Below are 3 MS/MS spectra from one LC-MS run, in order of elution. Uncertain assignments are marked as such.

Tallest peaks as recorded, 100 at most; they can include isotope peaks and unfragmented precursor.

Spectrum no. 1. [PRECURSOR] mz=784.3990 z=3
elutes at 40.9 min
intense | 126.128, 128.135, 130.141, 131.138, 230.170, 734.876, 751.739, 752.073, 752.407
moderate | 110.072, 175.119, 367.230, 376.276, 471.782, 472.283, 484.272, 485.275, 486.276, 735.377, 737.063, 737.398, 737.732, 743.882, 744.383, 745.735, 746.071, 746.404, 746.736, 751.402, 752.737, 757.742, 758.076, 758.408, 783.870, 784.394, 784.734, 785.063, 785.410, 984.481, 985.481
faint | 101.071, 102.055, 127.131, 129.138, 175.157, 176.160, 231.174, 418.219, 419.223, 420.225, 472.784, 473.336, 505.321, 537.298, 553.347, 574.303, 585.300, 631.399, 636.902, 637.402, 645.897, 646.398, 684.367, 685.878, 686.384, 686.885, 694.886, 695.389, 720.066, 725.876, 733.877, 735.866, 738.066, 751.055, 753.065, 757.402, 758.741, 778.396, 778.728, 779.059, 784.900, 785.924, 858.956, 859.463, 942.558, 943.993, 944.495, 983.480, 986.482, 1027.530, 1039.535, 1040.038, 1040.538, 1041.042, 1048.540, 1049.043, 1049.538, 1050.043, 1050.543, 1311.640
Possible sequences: {"(tmt)-HTS(ph)FPSLSQDK(tmt)PSPER": "probable", "(tmt)-HTSFPS(ph)LSQDK(tmt)PSPER": "unlikely"}
Ion assignments (best match): 752.073 [prec-98^3 M+1], 131.138 [reporter ion], 130.141 [reporter ion], 751.739 [prec-98^3], 128.135 [reporter ion], 752.407 [prec-98^3 M+2], 126.128 [reporter ion], 230.170 [intact tag], 471.782 [y6^2], 784.394 [prec^3], 752.737 [prec-98^3 M+3], 784.734 [prec^3 M+1], 175.119 [y1], 785.063 [prec^3 M+2], 472.283 [y6^2 M+1], 984.481 [y15-17^2], 110.072 [immonium H], 367.230 [b1], 1040.038 [b15-98^2], 537.298 [b3-98], 1040.538 [b15-98^2 M+1], 129.138 [reporter ion], 859.463 [y13^2 M+1], 127.131 [reporter ion], 585.300 [y5], 858.956 [y13^2], 1311.640 [b10-98], 942.558 [y6], 1041.042 [b15-98^2 M+2], 684.367 [b4-98], 944.495 [y15-98^2 M+1], 778.396 [prec-18^3], 778.728 [prec-18^3 M+1], 102.055 [immonium E], 231.174 [intact tag M+1], 943.993 [y15-98^2], 472.784 [y6^2 M+2], 101.071 [immonium Q], 779.059 [prec-18^3 M+2]

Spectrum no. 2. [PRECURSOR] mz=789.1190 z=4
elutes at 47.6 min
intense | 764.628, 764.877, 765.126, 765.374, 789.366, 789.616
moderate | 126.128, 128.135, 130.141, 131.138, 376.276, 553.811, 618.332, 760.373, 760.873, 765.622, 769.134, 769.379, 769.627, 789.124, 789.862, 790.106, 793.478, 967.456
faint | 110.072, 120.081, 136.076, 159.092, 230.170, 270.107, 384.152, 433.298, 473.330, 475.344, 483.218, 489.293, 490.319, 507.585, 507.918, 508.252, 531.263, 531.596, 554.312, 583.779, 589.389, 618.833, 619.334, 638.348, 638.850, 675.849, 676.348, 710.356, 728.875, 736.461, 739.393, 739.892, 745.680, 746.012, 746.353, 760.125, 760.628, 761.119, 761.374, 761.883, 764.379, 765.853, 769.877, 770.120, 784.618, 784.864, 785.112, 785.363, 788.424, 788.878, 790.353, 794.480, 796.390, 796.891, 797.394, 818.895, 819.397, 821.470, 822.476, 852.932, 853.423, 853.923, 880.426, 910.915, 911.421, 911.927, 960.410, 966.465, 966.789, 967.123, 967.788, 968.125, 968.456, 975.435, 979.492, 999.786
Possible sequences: {"(tmt)-EEATYGVWAERDS(ph)DEERPSFGGK(tmt)": "confident"}
Ion assignments: 764.877 [prec-98^4 M+1], 765.126 [prec-98^4 M+2], 764.628 [prec-98^4], 765.374 [prec-98^4 M+3], 789.124 [prec^4], 131.138 [reporter ion], 130.141 [reporter ion], 128.135 [reporter ion], 126.128 [reporter ion], 376.276 [y1], 618.332 [y9^2], 553.811 [y8^2], 230.170 [intact tag], 821.470 [y6], 910.915 [b14-98^2], 618.833 [y9^2 M+1], 911.421 [b14-98^2 M+1], 554.312 [y8^2 M+1], 784.864 [prec-17^4], 120.081 [immonium F], 880.426 [b6], 159.092 [immonium W], 675.849 [y10^2], 979.492 [b7], 819.397 [b12^2 M+1], 818.895 [b12^2], 490.319 [y3], 136.076 [immonium Y], 785.112 [prec-17^4 M+1], 784.618 [prec-18^4], 785.363 [prec-17^4 M+2], 489.293 [y7^2], 710.356 [y11-98^2], 676.348 [y10^2 M+1], 822.476 [y6 M+1], 975.435 [b15-98^2], 911.927 [b14-98^2 M+2], 619.334 [y9^2 M+2], 433.298 [y2]

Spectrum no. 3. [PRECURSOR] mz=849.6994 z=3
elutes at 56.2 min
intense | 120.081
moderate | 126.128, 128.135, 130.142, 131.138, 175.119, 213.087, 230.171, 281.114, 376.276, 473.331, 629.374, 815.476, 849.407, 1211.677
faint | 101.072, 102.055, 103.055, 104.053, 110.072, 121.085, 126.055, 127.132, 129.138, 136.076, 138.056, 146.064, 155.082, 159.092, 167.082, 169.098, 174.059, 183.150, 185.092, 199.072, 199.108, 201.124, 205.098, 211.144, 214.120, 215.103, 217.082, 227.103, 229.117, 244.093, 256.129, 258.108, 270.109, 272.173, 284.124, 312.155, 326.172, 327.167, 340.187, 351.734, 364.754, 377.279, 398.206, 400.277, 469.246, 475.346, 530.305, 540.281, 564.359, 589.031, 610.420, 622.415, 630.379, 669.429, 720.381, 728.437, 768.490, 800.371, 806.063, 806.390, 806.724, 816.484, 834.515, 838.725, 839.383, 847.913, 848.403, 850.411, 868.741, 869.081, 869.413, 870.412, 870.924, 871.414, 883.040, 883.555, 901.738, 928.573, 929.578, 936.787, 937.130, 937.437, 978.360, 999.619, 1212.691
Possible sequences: {"(ac)-MNSSSS(ph)TM(ox)NEEPDALSVVNQLR": "unlikely", "(ac)-MNSSS(ph)STM(ox)NEEPDALSVVNQLR": "unlikely", "(ac)-MNSS(ph)SSTM(ox)NEEPDALSVVNQLR": "unlikely", "(ac)-MNS(ph)SSSTM(ox)NEEPDALSVVNQLR": "unlikely"}
Ion assignments (best match): 131.138 [reporter ion], 130.142 [reporter ion], 128.135 [reporter ion], 126.128 [reporter ion], 815.476 [y7], 175.119 [y1], 629.374 [y5], 1211.677 [y11], 102.055 [immonium E], 816.484 [y7 M+1], 1212.691 [y11 M+1], 104.053 [immonium M], 530.305 [y4], 728.437 [y6], 174.059 [b1], 101.072 [immonium Q], 630.379 [y5 M+1], 146.064 [a1], 127.132 [reporter ion], 129.138 [reporter ion]

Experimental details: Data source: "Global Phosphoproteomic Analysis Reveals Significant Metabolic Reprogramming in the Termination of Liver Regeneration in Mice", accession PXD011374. Sampled organism(s): Mus musculus. Liver lysed in 8 M urea, reduced, alkylated and trypsin-digested. Peptides TMT-labelled and pooled, fractionated by high-pH reverse-phase HPLC into 12 fractions, IMAC phosphopeptide enrichment, then LC-MS/MS on a Q Exactive Plus. Conditions of this sample: material: liver; extract: phosphopeptides (IMAC enrichment). Proteins were proteolysed with trypsin. The spectra come from Q Exactive Plus, and fragmentation was by HCD.